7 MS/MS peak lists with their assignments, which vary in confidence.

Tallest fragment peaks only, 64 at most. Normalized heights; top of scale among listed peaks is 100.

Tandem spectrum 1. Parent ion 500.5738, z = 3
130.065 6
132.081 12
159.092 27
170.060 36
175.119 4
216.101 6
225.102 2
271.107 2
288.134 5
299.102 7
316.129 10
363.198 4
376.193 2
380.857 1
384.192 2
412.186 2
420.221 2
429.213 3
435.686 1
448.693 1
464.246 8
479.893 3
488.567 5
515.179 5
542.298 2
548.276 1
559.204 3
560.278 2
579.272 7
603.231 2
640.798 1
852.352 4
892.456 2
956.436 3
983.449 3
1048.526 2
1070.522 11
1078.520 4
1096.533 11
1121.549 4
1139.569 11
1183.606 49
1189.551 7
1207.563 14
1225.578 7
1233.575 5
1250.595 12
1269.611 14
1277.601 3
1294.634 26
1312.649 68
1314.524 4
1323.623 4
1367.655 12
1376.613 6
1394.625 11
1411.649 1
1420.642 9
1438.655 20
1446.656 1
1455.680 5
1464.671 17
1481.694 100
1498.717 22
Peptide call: WELLQQVDTSTR with an aluminium ion in place of three protons (+23.958 Da) (unlocalised)
Conf.: 40%
Close rivals: none of these [60%]
Annotated peaks:
- imm. W, 159.092
- b2, 316.129
- y4, 464.246
- a2, 288.134
- y3, 363.198
- y1, 175.119
- b3, 429.213
- b4, 542.298
- y5, 603.231

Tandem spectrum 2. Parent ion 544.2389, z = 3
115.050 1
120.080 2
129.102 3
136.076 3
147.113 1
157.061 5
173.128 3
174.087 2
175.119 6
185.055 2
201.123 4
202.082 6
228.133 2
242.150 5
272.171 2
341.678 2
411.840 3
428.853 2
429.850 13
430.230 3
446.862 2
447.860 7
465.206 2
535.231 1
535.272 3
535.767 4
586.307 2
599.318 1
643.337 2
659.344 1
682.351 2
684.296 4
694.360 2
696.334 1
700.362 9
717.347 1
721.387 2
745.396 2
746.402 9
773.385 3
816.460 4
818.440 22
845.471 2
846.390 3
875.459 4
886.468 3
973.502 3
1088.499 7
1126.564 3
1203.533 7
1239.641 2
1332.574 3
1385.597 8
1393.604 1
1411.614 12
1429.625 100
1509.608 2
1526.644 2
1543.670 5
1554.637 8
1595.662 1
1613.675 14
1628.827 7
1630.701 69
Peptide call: SNPEDQILYQTER + a calcium ion in place of two protons (+37.947 Da) (site open)
Conf.: 90%
Close rivals: nothing close
Annotated peaks:
- y11, 1429.625
- p, 1630.701
- y11-18, 1411.614
- y9, 1203.533
- b2, 202.082
- y1, 175.119
- y12, 1543.670
- y10, 1332.574
- imm. Y, 136.076
- a2, 174.087
- b2-17, 185.055
- y12-17, 1526.644
- y5, 696.334

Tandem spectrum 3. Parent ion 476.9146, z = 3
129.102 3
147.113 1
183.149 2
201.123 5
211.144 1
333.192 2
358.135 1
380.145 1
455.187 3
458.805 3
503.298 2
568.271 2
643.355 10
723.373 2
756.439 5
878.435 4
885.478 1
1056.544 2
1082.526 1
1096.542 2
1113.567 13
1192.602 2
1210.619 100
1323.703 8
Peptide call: LPGGNEIGM[+57.0215]VAWK
Conf.: 35%
Close rivals: none of these [65%]
Annotated peaks:
- y1-18, 129.102
- y2, 333.192
- y4, 503.298
- b6, 568.271
- a2, 183.149
- b11, 1096.542
- y1, 147.113
- b2, 211.144

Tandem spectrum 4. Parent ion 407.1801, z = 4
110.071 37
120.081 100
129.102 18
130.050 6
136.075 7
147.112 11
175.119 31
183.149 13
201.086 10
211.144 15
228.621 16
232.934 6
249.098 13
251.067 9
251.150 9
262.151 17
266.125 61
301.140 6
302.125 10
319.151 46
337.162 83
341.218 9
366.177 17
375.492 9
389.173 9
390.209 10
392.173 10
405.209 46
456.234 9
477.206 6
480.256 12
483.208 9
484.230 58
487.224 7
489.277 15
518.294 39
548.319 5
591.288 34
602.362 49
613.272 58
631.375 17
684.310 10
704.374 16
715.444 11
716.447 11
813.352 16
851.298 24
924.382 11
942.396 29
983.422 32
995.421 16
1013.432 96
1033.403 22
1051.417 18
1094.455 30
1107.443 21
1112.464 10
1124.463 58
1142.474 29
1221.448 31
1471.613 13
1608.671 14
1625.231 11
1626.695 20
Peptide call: HQAFEAELSANQSR with a calcium ion in place of two protons (+37.947 Da) (unlocalised)
Conf.: 90%
Close rivals: nothing close
Annotated peaks:
- imm. F, 120.081
- y9, 1013.432
- b3, 337.162
- b2, 266.125
- b5, 613.272
- b4, 484.230
- y10-18, 1124.463
- b3-18, 319.151
- imm. H, 110.071
- y1, 175.119
- y8, 942.396
- y10, 1142.474
- b7, 851.298
- b9-18, 1033.403
- b9, 1051.417
- y2, 262.151
- y9-18, 995.421
- p(2+), 813.352
- b2-17, 249.098
- y13-17, 1471.613
- y8-18, 924.382
- EA internal, 201.086
- b6, 684.310
- y3, 390.209
- a4, 456.234
- y4-17, 487.224

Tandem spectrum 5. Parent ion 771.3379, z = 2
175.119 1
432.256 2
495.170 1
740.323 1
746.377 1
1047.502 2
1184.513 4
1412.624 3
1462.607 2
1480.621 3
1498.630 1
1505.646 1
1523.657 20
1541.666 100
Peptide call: ELDDATEANEGLSR, carrying a sodium ion in place of a proton (+21.982 Da) at an undetermined site
Conf.: 40%
Close rivals: none of these [60%]
Annotated peaks:
- p, 1541.666
- y11, 1184.513
- y13, 1412.624
- y10, 1047.502
- y4, 432.256
- y7, 746.377
- y1, 175.119
- b4, 495.170

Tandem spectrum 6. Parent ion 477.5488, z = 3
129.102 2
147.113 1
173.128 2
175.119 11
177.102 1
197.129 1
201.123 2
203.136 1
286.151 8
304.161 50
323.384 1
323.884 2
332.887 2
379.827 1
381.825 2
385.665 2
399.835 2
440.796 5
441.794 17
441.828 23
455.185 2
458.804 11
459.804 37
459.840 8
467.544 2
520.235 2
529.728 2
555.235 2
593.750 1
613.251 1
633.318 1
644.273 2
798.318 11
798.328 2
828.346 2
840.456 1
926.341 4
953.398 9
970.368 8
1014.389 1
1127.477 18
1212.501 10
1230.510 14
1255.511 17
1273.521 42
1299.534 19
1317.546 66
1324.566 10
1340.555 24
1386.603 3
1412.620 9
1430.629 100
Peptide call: ISELTSELTDER + a calcium ion in place of two protons (+37.947 Da) (site open)
Conf.: 90%
Close rivals: nothing close
Annotated peaks:
- p, 1430.629
- y11, 1317.546
- y2, 304.161
- y11-18, 1299.534
- b10, 1127.477
- y10, 1230.510
- b7, 798.318
- y1, 175.119
- y10-18, 1212.501
- y2-18, 286.151
- y4, 520.235
- a2, 173.128
- b2, 201.123
- y5, 633.318

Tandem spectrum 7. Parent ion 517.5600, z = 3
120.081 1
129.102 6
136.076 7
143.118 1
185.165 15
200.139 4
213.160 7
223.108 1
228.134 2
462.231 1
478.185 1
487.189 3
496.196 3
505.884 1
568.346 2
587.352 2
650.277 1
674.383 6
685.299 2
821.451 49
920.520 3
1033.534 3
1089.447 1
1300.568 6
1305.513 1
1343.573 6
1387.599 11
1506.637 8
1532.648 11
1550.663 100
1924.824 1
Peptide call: YSLENTLTESEAR with a calcium ion in place of two protons (+37.947 Da); the site is not settled
Conf.: 35%
Close rivals: none of these [65%]
Annotated peaks:
- p, 1550.663
- y12, 1387.599
- imm. Y, 136.076
- y11, 1300.568
- y12-18(2+), 685.299
- a2, 223.108
- b9, 1089.447
- b11, 1305.513
- y4, 462.231

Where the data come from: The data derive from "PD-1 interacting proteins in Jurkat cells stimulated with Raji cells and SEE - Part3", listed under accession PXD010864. The sample was obtained from Homo sapiens. Peptides were produced with trypsin as the protease. Mass spectrometer used: Orbitrap Fusion Lumos. Processing: isotope clusters collapsed and converted to charge 1; other peaks left as measured.